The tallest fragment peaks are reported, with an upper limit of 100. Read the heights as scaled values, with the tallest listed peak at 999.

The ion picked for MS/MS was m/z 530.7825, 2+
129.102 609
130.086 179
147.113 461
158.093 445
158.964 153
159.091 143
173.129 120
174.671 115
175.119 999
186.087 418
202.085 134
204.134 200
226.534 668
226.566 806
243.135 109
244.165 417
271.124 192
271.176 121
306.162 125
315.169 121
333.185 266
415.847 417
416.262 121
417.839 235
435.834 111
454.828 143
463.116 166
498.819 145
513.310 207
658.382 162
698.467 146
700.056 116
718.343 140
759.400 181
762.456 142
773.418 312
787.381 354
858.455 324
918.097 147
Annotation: 175.119 (y(1)), 416.262 (y(4)), 658.382 (y(6)), 773.418 (y(7)), 787.381 (b(7)), 158.093 (y(1)-NH3), 271.124 (b(2)-NH3)
Shortlist:
  MRDEIAAVR, 0.99
Molecular formula: C43H77N15O14S
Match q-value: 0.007
From protein: Cytochrome P450 (FOMPIDRAFT_1033094, S8DQQ5)
Protein positions: 345-353
Order not fixed by the main ion series: M1-R2, E4-I5

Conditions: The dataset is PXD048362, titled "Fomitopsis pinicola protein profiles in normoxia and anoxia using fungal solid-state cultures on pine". Species sampled: Fomitopsis pinicola. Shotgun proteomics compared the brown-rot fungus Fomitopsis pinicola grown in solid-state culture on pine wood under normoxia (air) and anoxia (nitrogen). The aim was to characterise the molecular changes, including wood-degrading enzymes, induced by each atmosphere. Enzyme: trypsin. The experiment used Orbitrap Exploris 480 as its mass spectrometer.